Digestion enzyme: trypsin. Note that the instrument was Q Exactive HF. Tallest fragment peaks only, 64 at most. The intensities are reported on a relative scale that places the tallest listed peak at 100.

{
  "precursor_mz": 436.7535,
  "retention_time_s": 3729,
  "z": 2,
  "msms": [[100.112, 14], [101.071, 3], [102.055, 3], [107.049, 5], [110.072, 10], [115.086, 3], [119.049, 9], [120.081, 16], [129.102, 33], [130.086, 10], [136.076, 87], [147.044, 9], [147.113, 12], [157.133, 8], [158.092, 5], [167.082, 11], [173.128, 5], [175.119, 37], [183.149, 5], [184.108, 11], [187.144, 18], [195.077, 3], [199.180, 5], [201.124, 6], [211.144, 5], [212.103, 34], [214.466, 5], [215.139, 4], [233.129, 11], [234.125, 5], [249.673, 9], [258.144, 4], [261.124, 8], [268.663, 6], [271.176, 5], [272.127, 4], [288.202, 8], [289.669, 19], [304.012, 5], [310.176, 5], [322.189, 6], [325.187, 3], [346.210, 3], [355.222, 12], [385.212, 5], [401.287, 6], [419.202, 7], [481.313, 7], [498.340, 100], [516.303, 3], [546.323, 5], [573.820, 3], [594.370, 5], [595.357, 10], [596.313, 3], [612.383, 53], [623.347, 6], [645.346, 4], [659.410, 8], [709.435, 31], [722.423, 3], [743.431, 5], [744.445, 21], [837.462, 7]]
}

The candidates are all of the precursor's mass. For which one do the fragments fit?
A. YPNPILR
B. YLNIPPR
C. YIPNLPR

Chosen: A (YPNPILR). The counts of b and y ions that match are 9 for A, 3 for B and 3 for C.

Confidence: very high, 99%
Identified fragments:
ion	m/z
imm Y	136.076
y1-NH3	158.092
y1	175.119
PI-CO internal	183.149
PN-CO internal	184.108
PI internal	211.144
PN internal	212.103
a2	233.129
y4++	249.673
b2	261.124
y2-NH3	271.176
y2	288.202
NPI internal	325.187
y6++	355.222
y3	401.287
y4-NH3	481.313
y4	498.340
y5-NH3	595.357
y5	612.383
y6	709.435